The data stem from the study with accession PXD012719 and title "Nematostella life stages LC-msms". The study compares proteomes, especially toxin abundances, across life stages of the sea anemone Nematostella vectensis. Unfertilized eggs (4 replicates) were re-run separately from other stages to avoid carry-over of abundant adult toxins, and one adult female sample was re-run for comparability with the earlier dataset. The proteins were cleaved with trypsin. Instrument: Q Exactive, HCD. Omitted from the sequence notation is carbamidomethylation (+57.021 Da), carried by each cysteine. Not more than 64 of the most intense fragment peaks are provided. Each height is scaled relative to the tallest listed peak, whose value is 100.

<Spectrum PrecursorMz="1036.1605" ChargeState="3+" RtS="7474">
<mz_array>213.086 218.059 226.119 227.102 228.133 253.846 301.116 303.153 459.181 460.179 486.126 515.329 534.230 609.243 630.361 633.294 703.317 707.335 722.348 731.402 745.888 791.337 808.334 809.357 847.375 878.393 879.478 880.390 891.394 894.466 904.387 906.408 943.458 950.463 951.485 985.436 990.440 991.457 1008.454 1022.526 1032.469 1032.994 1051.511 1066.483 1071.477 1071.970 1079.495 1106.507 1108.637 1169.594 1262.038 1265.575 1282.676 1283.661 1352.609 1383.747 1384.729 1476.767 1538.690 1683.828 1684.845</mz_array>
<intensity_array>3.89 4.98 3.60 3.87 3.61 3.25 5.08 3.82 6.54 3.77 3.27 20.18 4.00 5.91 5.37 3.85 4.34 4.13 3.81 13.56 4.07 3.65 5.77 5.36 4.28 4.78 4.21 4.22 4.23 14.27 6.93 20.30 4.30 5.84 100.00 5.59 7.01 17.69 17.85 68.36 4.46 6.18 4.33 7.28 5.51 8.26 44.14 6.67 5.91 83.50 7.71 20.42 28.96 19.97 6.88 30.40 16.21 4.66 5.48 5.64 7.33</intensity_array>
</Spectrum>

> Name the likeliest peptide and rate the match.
{"AQPHDCVSLAWSADGQTLFAGYTDNLIR": 0.99}

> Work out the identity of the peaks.
int QP 226.119 | int NL 228.133 | int DGQ 301.116 | int WSAD 460.179 | y4 515.329 | int PHDCV 609.243 | y5 630.361 | b11++ 633.294 | b13-H2O++ 703.317 | y6 731.402 | b7 808.334 | y7 894.466 | b17-NH3++ 904.387 | y8 951.485 | b9-H2O 990.440 | b9 1008.454 | y9 1022.526 | b10 1079.495 | y10 1169.594 | b11 1265.575 | y11 1282.676 | b12 1352.609 | y12 1383.747 | b14 1538.690 | y15 1683.828 | y15 iso1 1684.845

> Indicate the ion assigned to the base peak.
The m/z 951.485 peak is y8, meaning the last 8 residues (GYTDNLIR), charge 1+.

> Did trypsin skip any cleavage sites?
Missed sites: 0.